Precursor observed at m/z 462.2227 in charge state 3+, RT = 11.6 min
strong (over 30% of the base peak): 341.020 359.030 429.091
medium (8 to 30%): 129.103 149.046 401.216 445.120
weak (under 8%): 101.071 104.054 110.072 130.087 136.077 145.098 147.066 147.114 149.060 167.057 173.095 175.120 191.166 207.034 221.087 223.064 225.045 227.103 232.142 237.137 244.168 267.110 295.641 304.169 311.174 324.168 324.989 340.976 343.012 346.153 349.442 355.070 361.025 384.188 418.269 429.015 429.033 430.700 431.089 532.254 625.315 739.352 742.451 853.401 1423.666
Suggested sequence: LNHLM[Oxidation]NNMPER
Estimated confidence: 90%
Modifications: oxidation on M5
Monoisotopic mass: 1383.6387 Da
Error: +5.4 ppm
Bond coverage: 5 of 10
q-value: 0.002
Protein's organism: Saccharomyces cerevisiae
Neutral mass: 1383.646 Da
Assignments: y1 175.120; y3 401.216; y4 532.254; b5 625.315; b6 739.352; b7 853.401; y3-NH3 384.188; M immonium 104.054; H immonium 110.072

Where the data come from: This one is from Saccharomyces cerevisiae. The study screens AMPylated (and phosphorylated) proteins in yeast mitochondria from wild-type cells and cells lacking the SelO-family AMPylase Fmp40. Percoll-purified mitochondria from both strains were analysed label-free, alongside Trx3-myc pull-downs from both backgrounds. A role for Atp16 serine 29 modification in ATP synthase coupling was then tested with point mutants. Sample details: material: mitochondria; genotype: fmp40 deletion; method: Orbitrap Exploris 480, DDA positive mode. Enzyme: trypsin. Spectra were acquired by HCD fragmentation.